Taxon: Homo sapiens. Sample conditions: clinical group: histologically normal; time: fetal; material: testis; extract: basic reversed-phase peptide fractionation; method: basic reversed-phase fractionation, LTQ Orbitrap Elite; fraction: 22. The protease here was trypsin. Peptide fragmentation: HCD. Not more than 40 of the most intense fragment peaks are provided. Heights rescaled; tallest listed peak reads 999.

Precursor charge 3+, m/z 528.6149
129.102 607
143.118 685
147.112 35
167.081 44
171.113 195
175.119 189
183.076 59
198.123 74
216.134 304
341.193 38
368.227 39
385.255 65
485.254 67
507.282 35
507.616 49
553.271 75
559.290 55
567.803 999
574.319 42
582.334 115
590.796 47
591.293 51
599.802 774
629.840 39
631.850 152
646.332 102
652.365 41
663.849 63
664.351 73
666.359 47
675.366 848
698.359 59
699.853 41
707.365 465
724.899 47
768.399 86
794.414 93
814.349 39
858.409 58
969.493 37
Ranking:
* AVSKPSRPDM(ox)NPIR (99%)
Molecular formula: C66H114N22O21S
Monoisotopic mass: 1582.8250 Da
Precursor error: -1.3 ppm
Explained intensity: 81%
Backbone bonds with an ion: 7 of 13
Protein match: Cap-specific mRNA (nucleoside-2'-O-)-methyltransferase 1 (CMTR1, Q8N1G2)
Residues: 689-702
Annotated peaks:
129.102 607 ?
143.118 685 a2+
147.112 35 ?
167.081 44 ?
171.113 195 b2+
175.119 189 y1+
183.076 59 ?
198.123 74 internal SK-H2O
216.134 304 internal SK
341.193 38 internal PSR
368.227 39 b4-H2O+
385.255 65 y3+
485.254 67 ?
507.282 35 parent-CH4SO+++
507.616 49 parent-CH4SO+++ isotope
553.271 75 internal PSRPD
559.290 55 ?
567.803 999 y10-CH4SO++
574.319 42 ?
582.334 115 y5-CH4SO+
590.796 47 y10-H2O++
591.293 51 b11-H2O++
599.802 774 y10++
629.840 39 ?
631.850 152 y11-CH4SO++
646.332 102 y5+
652.365 41 ?
663.849 63 y11++
664.351 73 y11++ isotope
666.359 47 ?
675.366 848 y12-CH4SO++
698.359 59 y12-H2O++
699.853 41 ?
707.365 465 y12++
724.899 47 ?
768.399 86 ?
794.414 93 y7-CH4SO+
814.349 39 ?
858.409 58 y7+
969.493 37 ?